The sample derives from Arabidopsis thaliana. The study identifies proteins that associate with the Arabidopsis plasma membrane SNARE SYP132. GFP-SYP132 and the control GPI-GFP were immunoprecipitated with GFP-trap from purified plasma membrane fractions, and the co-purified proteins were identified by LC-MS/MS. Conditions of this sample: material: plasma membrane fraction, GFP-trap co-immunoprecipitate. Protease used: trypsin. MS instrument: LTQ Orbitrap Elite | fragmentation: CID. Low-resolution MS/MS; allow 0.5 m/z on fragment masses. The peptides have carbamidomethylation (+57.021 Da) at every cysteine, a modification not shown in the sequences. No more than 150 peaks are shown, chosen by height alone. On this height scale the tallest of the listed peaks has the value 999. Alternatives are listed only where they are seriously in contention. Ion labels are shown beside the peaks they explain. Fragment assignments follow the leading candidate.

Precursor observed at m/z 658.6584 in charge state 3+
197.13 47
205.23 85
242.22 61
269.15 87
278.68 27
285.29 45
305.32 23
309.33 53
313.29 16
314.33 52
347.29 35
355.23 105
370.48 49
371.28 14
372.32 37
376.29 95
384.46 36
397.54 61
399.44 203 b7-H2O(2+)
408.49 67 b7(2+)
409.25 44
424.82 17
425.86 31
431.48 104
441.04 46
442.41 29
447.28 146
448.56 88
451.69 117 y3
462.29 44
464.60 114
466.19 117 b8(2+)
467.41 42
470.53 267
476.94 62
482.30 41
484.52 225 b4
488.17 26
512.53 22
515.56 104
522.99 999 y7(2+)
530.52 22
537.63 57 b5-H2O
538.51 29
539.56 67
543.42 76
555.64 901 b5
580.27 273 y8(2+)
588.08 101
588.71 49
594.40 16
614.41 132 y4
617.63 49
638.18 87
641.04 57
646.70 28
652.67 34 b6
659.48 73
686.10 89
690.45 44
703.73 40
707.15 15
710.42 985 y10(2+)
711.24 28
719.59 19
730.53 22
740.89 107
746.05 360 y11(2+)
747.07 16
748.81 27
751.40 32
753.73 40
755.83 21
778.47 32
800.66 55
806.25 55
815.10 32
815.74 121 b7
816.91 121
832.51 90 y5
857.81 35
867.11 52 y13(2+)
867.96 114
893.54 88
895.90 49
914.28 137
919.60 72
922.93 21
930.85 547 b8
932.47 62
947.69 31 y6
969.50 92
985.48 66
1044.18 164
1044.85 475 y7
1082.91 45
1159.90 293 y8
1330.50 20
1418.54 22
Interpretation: LKELAPYDPDW(diox)YYIR
Certainty: high, 85%
Lower-ranked matches: nothing close
Modified residues: dioxidation on W11
Molecular formula: C94H132N20O27
Theoretical neutral mass: 1972.9571 Da
Precursor error: -1.9 ppm
Bond coverage: 10 of 14
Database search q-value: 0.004
Precursor neutral mass: 1972.953 Da
Order not fixed by the main ion series: L1-K2, E3-L4, Y13-R15